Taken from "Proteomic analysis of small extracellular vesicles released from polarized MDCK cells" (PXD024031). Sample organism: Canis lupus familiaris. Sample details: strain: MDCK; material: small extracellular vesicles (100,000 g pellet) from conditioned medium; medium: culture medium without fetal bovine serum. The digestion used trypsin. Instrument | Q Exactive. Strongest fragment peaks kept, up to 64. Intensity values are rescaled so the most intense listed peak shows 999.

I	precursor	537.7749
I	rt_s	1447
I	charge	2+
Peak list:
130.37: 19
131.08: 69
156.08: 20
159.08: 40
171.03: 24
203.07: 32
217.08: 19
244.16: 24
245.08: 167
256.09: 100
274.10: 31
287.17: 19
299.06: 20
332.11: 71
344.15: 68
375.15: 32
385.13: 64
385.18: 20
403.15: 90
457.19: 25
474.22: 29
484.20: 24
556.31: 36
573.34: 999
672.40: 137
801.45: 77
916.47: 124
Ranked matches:
1. ASDEVPLTSR (good, 90%)
Mass error: -0.1 ppm; Matched intensity: 92%; Bonds covered: 4 of 9; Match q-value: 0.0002; Order not fixed by the main ion series: A1-S2, P6-R10
Peak assignments:
y5	573.34
DE internal	245.08
y6	672.40
y8	916.47
b3-H2O	256.09
b4	403.15
y7	801.45
SDE internal	332.11
a2	131.08
DEV internal	344.15
b4-H2O	385.13
b2	159.08
y5-NH3	556.31
SD internal	203.07
a4	375.15
b3	274.10
b5-H2O	484.20
DE-CO internal	217.08
y5++	287.17